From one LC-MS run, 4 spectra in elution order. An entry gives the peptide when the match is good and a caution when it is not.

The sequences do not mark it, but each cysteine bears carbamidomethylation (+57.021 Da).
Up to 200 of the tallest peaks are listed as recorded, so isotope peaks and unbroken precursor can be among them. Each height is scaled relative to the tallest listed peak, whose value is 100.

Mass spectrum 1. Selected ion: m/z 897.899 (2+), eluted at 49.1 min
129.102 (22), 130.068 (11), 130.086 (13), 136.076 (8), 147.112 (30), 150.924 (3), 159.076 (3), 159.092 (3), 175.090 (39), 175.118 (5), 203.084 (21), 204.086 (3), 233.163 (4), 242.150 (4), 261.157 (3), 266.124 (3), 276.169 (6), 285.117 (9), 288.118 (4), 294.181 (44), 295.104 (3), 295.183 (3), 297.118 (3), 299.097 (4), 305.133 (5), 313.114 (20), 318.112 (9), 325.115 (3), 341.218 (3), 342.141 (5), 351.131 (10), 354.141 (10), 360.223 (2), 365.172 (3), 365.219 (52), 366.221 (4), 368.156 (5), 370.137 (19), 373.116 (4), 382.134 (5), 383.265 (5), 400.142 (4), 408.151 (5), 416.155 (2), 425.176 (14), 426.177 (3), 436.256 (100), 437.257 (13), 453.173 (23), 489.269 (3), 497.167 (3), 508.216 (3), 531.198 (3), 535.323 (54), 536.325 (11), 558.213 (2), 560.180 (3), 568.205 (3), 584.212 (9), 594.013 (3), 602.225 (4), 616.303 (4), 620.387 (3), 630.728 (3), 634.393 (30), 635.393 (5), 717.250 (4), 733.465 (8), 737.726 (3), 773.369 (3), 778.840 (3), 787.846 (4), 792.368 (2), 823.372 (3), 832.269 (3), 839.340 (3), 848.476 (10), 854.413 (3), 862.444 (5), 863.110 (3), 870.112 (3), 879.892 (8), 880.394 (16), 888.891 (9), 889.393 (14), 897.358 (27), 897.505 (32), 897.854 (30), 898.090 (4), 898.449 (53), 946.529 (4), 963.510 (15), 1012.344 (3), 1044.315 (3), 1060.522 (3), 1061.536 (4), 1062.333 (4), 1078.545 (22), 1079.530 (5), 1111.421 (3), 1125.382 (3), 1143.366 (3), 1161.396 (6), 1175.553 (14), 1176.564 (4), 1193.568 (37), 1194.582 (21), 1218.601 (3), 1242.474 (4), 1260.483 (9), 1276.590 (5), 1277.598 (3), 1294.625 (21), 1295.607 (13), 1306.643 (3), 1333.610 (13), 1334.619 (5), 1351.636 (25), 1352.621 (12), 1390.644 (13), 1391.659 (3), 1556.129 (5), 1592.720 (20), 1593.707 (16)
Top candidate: no confident match
Precursor neutral mass: 1793.783 Da

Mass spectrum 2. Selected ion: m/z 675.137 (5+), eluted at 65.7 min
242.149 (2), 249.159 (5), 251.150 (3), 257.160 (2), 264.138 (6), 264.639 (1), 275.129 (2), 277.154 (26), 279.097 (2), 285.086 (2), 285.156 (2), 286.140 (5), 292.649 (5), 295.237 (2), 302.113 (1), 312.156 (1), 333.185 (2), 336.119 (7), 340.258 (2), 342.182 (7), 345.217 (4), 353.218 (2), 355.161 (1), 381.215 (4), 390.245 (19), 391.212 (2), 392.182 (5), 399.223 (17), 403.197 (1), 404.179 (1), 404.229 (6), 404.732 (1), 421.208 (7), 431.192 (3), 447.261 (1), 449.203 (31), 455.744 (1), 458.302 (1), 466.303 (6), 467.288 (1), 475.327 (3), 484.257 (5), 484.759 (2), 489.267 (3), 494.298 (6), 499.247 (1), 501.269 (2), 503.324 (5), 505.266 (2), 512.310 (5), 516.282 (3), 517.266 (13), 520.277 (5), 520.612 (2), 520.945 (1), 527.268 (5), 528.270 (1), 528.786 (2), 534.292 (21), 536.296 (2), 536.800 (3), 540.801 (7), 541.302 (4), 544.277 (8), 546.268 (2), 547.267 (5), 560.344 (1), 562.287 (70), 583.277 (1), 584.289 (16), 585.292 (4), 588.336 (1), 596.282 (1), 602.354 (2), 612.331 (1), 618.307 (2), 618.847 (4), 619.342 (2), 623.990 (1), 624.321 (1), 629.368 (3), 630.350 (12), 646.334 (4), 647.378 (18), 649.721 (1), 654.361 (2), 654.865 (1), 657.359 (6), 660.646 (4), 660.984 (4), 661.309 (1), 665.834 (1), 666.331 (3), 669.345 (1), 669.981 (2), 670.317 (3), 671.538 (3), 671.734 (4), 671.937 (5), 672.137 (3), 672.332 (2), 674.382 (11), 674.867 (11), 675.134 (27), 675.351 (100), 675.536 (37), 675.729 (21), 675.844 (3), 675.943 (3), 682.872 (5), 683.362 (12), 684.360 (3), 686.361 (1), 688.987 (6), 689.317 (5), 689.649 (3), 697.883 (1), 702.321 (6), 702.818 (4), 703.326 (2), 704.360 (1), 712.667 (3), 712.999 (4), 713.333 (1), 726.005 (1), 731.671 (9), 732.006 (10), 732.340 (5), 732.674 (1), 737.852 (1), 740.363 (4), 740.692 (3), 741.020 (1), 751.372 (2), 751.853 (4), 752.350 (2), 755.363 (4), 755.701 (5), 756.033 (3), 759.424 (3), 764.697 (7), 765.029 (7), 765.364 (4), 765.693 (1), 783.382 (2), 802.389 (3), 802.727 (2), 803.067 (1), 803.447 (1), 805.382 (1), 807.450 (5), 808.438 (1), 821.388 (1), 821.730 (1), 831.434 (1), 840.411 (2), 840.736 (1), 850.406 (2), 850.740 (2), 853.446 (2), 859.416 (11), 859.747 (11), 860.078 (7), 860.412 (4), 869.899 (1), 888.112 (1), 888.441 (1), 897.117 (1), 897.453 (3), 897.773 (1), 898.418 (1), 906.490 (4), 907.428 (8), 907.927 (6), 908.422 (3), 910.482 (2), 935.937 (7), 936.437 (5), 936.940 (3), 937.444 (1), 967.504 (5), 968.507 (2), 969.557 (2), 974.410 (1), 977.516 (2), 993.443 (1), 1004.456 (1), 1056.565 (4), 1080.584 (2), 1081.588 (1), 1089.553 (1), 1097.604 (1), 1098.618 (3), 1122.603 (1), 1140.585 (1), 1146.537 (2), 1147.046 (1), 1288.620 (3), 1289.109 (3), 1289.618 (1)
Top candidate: GALEGALGGQWIPDVPVDGHGAGVIGGGIVGHGSAR with a calcium ion in place of two protons (+37.947 Da); the site is not settled (40%)
Precursor neutral mass: 3370.649 Da
Peaks accounted for:
mz,ion
242.149,b3
264.138,y5(2+)
264.639,y5(2+)+i
285.156,y9(3+)
292.649,y6(2+)
333.185,y3
342.182,y7(2+)
455.744,y10(2+)
484.257,y11(2+)
484.759,y11(2+)+i
499.247,b6
501.269,y17(3+)
520.277,y18(3+)
520.612,y18(3+)+i
520.945,y18(3+)+2i
527.268,y5
528.270,y5+i
540.801,y12(2+)
541.302,y12(2+)+i
584.289,y6
585.292,y6+i
612.331,b7
618.847,y14(2+)
623.990,y21(3+)
624.321,y21(3+)+i
654.361,y15(2+)
654.865,y15(2+)+i
666.331,y7-17
669.345,b8
671.538,precursor-18(5+)
671.734,precursor-17(5+)
671.937,precursor-17(5+)+i
672.137,precursor-17(5+)+2i
672.332,precursor-17(5+)+3i
675.134,precursor(5+)
682.872,y16(2+)
683.362,y7
684.360,y7+i
740.363,y24(3+)
740.692,y24(3+)+i
741.020,y24(3+)+2i
910.482,y10
967.504,y11
968.507,y11+i
1004.456,b20(2+)
1080.584,y12
1081.588,y12+i
1146.537,b24(2+)
1147.046,b24(2+)+i
1288.620,b28(2+)

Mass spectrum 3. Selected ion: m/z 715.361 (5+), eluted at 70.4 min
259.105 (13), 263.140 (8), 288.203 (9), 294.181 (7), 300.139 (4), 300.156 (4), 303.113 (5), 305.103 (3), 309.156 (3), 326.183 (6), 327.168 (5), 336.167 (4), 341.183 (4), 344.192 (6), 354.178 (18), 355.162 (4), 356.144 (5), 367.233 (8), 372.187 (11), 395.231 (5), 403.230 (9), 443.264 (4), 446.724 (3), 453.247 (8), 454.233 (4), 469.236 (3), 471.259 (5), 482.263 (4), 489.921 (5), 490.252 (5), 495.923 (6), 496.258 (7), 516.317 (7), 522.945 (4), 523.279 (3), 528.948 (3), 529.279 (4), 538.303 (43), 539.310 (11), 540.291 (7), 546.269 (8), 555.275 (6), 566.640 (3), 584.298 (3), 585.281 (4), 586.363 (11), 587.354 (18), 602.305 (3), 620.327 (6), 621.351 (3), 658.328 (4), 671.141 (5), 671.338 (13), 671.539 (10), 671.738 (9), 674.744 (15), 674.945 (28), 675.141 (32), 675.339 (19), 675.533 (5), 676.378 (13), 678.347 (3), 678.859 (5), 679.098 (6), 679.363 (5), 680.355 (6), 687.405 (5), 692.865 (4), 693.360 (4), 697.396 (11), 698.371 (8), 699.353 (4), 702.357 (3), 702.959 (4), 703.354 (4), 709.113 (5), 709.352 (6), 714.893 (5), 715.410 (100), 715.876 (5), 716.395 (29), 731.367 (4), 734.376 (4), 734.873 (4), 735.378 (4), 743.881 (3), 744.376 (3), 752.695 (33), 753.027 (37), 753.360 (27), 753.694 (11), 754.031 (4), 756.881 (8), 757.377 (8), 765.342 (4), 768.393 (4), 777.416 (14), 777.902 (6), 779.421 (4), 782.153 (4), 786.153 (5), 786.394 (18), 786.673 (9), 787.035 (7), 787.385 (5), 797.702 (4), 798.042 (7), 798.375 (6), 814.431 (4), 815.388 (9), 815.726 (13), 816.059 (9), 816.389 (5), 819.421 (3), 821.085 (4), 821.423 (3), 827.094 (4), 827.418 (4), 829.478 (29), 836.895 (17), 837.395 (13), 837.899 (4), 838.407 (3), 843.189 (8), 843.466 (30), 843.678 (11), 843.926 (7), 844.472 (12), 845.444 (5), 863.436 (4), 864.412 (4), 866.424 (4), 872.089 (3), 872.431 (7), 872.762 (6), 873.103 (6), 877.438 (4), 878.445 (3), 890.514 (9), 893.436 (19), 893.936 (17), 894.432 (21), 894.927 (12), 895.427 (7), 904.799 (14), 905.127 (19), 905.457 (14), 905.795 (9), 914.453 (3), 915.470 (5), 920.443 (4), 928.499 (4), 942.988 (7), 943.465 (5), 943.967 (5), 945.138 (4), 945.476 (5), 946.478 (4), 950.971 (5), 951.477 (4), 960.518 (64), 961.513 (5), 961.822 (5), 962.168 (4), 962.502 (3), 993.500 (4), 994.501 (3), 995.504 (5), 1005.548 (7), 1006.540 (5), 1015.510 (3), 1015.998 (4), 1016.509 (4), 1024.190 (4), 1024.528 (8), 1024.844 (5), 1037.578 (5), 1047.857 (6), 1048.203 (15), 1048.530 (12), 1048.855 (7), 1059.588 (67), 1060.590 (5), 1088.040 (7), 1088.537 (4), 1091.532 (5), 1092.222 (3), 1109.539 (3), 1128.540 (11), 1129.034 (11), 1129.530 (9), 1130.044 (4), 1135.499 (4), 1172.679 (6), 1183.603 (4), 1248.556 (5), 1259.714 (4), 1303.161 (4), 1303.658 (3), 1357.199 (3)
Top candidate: TTPMASTGLPHILEHTVLCGSESFPVRDPFFK via the M+1 peak (90%)
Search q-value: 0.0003
Precursor neutral mass: 3571.769 Da (M+1 peak)
Order not shown by the fragments: S6-L9, H11-H15, G20-E22, S23-F24, P25-R27, P29-F30, F31-K32
Peaks accounted for:
mz,ion
294.181,y2
300.156,b3
327.168,y5(2+)
538.303,y4
539.310,y4+i
620.327,y10(2+)
674.744,y30(5+)
674.945,y30(5+)+i
675.141,y30(5+)+2i
675.339,y30(5+)+3i
756.881,y13(2+)
757.377,y13(2+)+i
836.895,y14(2+)
837.395,y14(2+)+i
837.899,y14(2+)+2i
838.407,y14(2+)+3i
872.431,y22(3+)
872.762,y22(3+)+i
873.103,y22(3+)+2i
893.436,y15(2+)
893.936,y15(2+)+i
894.432,y15(2+)+2i
894.927,y15(2+)+3i
904.799,y23(3+)
905.127,y23(3+)+i
905.457,y23(3+)+2i
905.795,y23(3+)+3i
942.988,y16(2+)
993.500,y17(2+)
1005.548,y8
1024.190,y27(3+)
1024.528,y27(3+)+i
1047.857,y28(3+)
1091.532,y29(3+)

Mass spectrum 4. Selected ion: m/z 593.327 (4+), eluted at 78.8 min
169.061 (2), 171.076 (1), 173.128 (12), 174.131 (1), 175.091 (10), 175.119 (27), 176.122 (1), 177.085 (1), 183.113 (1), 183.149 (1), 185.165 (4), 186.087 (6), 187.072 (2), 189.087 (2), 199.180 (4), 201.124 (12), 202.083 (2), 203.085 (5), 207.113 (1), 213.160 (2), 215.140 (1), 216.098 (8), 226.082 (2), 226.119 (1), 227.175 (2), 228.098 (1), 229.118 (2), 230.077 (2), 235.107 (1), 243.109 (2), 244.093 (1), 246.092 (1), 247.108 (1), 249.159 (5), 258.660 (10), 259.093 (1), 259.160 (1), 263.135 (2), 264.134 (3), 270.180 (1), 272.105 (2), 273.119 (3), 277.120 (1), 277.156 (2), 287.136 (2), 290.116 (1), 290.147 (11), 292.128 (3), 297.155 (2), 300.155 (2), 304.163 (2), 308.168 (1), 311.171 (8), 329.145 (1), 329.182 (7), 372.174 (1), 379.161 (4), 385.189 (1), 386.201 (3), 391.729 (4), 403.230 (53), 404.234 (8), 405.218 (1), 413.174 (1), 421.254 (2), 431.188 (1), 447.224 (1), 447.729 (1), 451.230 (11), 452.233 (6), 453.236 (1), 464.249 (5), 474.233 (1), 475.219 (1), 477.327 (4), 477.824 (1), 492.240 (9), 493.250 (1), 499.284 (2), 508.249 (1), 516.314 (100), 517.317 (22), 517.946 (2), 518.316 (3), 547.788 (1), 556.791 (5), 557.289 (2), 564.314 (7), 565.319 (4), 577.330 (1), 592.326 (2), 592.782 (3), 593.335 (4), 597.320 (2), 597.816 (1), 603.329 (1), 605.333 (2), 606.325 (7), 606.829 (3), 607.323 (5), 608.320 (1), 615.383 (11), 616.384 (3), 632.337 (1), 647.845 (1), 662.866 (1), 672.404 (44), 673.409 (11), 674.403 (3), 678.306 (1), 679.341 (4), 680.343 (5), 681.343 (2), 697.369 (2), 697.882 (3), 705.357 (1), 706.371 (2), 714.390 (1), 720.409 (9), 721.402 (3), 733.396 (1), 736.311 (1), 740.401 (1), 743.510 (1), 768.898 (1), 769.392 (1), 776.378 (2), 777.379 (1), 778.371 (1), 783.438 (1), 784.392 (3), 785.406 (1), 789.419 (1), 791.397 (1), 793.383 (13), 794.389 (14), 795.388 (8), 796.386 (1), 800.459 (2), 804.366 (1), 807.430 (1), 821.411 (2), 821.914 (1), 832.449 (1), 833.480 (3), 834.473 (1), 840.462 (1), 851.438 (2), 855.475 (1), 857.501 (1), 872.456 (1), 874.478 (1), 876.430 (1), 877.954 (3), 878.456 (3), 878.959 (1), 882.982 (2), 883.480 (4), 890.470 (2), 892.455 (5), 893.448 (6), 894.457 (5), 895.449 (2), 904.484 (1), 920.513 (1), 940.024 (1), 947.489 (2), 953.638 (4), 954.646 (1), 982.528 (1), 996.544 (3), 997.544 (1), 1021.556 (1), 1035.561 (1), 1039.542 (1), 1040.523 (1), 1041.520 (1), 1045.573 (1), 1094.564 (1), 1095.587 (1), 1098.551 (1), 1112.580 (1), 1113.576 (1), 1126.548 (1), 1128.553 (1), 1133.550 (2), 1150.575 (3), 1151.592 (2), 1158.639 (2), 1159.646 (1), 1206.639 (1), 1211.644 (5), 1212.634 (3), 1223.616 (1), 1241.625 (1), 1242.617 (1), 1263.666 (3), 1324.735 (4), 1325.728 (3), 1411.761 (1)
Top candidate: LSQYIDALAHVLSTGQGVILDR via the M+1 peak (99%)
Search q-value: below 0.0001
Precursor neutral mass: 2369.279 Da (M+1 peak)
Order not shown by the fragments: L1-S2, D6-A7, A9-H10, T14-G15
Peaks accounted for:
mz,ion
171.076,int ST-18
173.128,a2
174.131,a2+i
175.119,y1
176.122,y1+i
183.113,b2-18
185.165,int VL-28
186.087,int GQ
187.072,int DA
189.087,int ST
199.180,int IL-28
201.124,b2
213.160,int VL
216.098,int SQ
227.175,int IL
229.118,int ID
243.109,int GQG
249.159,int YI-28
258.660,y4(2+)
259.160,y4(2+)+i
264.134,int QY-28
270.180,int GVI
273.119,y2-17
277.156,int YI
287.136,int TGQ
290.147,y2
292.128,int QY
300.155,int IDA
311.171,b3-18
329.182,b3
379.161,int SQY
386.201,y3-17
391.729,y7-18(2+)
403.230,y3
404.234,y3+i
421.254,int LAHV
464.249,a4
474.233,b4-18
475.219,b4-17
492.240,b4
499.284,y4-17
516.314,y4
517.317,y4+i
518.316,y4+2i
547.788,b10-18(2+)
556.791,b10(2+)
557.289,b10(2+)+i
597.320,b11-18(2+)
597.816,b11-18(2+)+i
605.333,b5
606.325,b11(2+)
606.829,b11(2+)+i
615.383,y5
616.384,y5+i
662.866,b12(2+)
672.404,y6
673.409,y6+i
697.369,b13-18(2+)
783.438,y7-17
791.397,b7
800.459,y7
840.462,y8-17
874.478,y17-17(2+)
877.954,b17(2+)
878.456,b17(2+)+i
878.959,b17(2+)+2i
882.982,y17(2+)
883.480,y17(2+)+i
904.484,b8
1045.573,y10
1094.564,b10-18
1112.580,b10
1113.576,b10+i
1158.639,y11
1159.646,y11+i
1211.644,b11
1324.735,b12
1325.728,b12+i
1411.761,b13

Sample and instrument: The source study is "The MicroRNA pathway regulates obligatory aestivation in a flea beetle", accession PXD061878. The analysed material came from Psylliodes chrysocephalus. Conditions of this sample: material: whole body, adult females (pool of 4). Protease: trypsin. The fragmentation method was HCD, and the measurements were made on Q Exactive.